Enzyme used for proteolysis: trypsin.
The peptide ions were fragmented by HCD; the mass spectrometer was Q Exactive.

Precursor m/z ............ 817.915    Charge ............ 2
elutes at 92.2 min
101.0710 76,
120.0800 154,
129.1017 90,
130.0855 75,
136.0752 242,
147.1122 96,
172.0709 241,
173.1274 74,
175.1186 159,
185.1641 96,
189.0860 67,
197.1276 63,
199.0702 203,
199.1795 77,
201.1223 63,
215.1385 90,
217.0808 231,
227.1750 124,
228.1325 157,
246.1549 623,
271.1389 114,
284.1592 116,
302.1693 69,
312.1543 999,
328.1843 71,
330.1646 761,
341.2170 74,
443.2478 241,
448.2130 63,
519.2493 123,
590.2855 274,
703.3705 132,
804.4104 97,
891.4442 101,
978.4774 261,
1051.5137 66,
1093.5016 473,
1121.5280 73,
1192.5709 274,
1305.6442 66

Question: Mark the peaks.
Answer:
175.1186 y1 +R
246.1549 y2 +A
448.2130 y4 +SD
519.2493 y5 +A
590.2855 y6 +A
703.3705 y7 +I
804.4104 y8 +T
891.4442 y9 +S
978.4774 y10 +S
1093.5016 y11 +D
1192.5709 y12 +V
217.0808 b2 +DT
330.1646 b3 +L
443.2478 b4 +L
199.0702 b2-H2O
312.1543 b3-H2O
189.0860 a2
302.1693 a3
197.1276 int. TL-H2O
199.1795 int. LL-CO
215.1385 int. TL
227.1750 int. LL
328.1843 int. LVD

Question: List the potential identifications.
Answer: DTLLVDSSTIAASDAR (99%)

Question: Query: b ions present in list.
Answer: b2, b3 and b4.

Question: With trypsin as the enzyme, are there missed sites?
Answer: No missed cleavages.